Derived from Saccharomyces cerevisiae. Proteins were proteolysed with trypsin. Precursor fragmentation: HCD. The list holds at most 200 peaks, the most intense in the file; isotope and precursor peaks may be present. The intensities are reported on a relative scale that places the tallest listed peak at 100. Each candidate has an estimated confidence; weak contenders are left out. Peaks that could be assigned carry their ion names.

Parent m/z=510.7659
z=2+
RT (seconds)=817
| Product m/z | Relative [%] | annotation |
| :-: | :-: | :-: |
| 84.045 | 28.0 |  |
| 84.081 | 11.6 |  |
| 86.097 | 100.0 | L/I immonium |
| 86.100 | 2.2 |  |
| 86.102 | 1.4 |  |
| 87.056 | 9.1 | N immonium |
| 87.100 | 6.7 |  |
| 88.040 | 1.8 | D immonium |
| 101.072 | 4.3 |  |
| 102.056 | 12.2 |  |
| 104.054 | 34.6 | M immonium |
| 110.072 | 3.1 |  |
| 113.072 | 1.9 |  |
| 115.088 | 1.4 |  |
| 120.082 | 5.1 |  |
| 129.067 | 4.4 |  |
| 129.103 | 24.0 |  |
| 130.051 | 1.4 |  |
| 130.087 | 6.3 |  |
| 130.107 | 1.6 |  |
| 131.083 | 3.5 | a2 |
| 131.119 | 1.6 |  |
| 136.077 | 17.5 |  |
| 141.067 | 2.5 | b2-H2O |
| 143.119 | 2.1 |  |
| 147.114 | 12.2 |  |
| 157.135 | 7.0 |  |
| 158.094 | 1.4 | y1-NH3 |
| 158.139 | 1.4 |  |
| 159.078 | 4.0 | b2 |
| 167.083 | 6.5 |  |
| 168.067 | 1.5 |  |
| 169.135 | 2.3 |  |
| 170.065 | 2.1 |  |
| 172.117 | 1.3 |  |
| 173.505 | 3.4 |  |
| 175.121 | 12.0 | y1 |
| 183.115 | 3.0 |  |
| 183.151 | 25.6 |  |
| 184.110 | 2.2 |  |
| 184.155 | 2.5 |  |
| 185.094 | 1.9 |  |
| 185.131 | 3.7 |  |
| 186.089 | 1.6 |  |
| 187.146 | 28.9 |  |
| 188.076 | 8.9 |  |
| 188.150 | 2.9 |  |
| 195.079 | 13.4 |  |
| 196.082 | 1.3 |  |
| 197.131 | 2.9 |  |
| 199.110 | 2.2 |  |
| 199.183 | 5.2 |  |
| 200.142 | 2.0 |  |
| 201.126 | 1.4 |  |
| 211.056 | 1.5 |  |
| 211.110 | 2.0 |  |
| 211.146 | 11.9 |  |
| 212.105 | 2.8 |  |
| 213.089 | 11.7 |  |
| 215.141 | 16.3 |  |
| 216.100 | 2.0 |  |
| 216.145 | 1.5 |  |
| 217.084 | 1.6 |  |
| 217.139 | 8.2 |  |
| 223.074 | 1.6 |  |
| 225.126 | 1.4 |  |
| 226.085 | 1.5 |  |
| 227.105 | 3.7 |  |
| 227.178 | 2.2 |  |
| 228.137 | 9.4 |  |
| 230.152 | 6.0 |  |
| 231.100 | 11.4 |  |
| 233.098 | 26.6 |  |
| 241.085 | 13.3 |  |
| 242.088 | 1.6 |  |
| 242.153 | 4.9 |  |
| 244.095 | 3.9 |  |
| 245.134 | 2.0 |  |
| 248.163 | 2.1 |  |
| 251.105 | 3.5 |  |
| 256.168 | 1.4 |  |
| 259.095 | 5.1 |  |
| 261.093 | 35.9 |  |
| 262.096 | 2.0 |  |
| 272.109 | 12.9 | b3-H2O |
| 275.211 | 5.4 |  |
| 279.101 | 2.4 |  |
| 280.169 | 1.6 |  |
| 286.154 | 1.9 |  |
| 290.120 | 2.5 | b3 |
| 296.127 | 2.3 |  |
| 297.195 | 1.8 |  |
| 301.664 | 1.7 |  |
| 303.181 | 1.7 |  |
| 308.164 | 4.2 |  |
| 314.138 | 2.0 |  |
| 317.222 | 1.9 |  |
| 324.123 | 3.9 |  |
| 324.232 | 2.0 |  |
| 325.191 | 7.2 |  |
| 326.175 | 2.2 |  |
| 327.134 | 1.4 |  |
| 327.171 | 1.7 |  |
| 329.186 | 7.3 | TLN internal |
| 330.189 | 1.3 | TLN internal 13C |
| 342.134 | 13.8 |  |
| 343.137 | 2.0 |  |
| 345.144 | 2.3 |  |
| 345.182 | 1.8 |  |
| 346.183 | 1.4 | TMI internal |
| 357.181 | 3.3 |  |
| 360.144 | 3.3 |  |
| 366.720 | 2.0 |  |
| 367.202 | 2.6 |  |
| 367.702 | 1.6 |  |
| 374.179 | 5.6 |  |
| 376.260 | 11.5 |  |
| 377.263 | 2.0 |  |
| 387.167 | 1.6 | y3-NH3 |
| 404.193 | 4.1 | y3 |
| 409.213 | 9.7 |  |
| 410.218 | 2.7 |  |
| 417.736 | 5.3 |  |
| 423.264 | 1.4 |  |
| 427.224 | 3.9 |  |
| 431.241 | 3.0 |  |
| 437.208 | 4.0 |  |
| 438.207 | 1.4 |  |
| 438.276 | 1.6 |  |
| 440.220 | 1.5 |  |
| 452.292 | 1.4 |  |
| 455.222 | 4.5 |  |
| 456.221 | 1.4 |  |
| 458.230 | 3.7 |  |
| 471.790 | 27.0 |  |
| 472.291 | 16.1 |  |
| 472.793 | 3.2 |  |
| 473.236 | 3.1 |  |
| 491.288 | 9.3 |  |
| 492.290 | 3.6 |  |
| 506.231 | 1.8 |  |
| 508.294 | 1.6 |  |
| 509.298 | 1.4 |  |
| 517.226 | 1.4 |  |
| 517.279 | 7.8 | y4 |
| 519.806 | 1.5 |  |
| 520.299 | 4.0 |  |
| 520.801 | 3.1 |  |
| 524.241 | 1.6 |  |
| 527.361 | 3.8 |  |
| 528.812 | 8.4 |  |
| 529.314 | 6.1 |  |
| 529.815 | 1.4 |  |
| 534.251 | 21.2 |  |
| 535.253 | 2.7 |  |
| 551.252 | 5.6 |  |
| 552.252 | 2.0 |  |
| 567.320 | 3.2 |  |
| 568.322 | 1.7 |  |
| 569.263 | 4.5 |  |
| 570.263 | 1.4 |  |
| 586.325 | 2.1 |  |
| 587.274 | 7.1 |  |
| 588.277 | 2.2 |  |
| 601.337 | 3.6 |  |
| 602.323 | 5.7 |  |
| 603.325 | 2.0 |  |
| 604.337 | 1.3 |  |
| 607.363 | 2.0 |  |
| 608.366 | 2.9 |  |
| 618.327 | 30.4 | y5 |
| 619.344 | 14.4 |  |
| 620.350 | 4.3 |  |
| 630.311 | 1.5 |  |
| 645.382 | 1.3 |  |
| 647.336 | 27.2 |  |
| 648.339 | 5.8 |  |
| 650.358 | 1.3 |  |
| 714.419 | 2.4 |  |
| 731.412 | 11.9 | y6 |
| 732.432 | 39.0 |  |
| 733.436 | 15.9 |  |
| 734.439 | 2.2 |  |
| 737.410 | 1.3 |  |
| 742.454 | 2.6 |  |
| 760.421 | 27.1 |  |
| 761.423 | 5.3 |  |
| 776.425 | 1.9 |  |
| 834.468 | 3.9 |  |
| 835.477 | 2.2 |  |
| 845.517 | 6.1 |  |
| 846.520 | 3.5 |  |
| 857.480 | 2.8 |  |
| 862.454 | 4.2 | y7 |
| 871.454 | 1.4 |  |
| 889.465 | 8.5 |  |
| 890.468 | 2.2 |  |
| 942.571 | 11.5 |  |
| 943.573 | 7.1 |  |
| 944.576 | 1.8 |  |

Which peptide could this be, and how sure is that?
GTMITLNDR (confidence 99%)
Probable second peptide in the scan: EETLNPIIQDTKK (3+), giving y1 147.114, b2 259.095, y2 275.211, b3 360.144, y3 376.260, y4 491.288, b5 587.274, y5 619.344, y6 732.432, y7 845.517, y8 942.571